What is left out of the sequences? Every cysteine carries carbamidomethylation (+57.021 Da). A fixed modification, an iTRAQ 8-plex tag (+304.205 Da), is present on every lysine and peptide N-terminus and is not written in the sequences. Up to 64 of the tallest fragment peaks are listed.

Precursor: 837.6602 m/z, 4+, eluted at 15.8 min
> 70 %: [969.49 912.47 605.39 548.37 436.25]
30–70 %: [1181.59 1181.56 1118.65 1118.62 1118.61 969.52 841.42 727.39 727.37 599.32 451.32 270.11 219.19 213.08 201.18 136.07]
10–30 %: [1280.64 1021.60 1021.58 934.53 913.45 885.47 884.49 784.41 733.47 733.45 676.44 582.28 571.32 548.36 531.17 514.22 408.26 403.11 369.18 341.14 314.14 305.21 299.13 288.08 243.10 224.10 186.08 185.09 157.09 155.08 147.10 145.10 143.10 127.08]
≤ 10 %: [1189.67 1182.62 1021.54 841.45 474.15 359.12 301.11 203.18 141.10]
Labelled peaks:
| m/z | ion |
|---|---|
| 451.32 | y(1) +K |
| 548.37 | y(2) +P |
| 605.39 | y(3) +G |
| 676.44 | y(4) +A |
| 733.45 | y(5) +G |
| 934.53 | y(8) +GGS |
| 1021.54 | y(9) +S |
| 1118.61 | y(10) +P |
| 1189.67 | y(11) +A |
| 436.25 | b(1) +M |
| 599.32 | b(2) +Y |
| 727.37 | b(3) +Q |
| 784.41 | b(4) +G |
| 841.42 | b(5) +G |
| 912.47 | b(6) +A |
| 969.49 | b(7) +G |
| 1181.56 | b(9) +PD |
| 1280.64 | b(10) +V |
| 408.26 | a(1) |
| 571.32 | a(2) |
| 369.18 | internal GPDV |
| 403.11 | internal GDDD |
Proposed sequence: MYQGGAGPDVGGAGAGDDDYAPSGGSGAGPK
ID confidence: almost certain
Mods: only the fixed ones
Intensity explained: 51%
Protein: Heat shock cognate 70 kDa protein (Ahy_A06g027863, A0A445CQ19)
Position in protein: 485-515
Taxon: Arachis hypogaea
Precursor neutral mass: 3346.612 Da

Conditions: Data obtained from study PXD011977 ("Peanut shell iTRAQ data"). The sample analysed here came from Arachis hypogaea. Recorded for this sample: run type: fraction series; material: shell; extract: high-pH reversed-phase peptide fraction; itraq channels: mixed treatment conditions. Proteins were digested with trypsin. The mass spectrometer used for acquisition was TripleTOF 5600.